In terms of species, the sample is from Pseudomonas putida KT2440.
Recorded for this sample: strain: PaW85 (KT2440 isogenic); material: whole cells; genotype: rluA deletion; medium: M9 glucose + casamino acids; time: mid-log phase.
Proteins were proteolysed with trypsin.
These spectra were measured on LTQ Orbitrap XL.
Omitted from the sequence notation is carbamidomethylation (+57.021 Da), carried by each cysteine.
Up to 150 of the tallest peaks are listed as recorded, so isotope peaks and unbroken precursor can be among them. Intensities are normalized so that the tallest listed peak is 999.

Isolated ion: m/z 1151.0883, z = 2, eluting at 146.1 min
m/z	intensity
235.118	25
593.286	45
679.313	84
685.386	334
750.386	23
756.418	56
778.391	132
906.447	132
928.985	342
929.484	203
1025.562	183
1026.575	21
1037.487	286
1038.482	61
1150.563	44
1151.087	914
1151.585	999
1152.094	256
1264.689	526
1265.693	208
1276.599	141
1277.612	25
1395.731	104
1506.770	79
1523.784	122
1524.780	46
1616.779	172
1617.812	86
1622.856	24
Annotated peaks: y6 685.386; y7 756.418; y10 1025.562; y13 1264.689; y14 1395.731; y15 1523.784; y16 1622.856; y18^2 928.985; b6 679.313; b7 778.391; b8 906.447; b9 1037.487; b12 1276.599; b16 1616.779; y15-17 1506.770; prec^2 1151.087; int(PH) 235.118; int(PHVQM) 593.286; y18^2 M+1 929.484; b9 M+1 1038.482; prec^2 M+1 1151.585; prec^2 M+2 1152.094; y13 M+1 1265.693; b12 M+1 1277.612; y15 M+1 1524.780
Candidates, best first:
  AMLEPHVQMPAAPTAAPLEQAK (0.90)
Mods: none | Chemical formula: C101H165N27O30S2 | Theoretical neutral mass: 2300.1657 Da | Mass error: -1.6 ppm | Source protein: Thioredoxin (trx, Q88QI2) | Location: 107-128 | Taxon: Pseudomonas putida | Precursor neutral mass: 2300.162 Da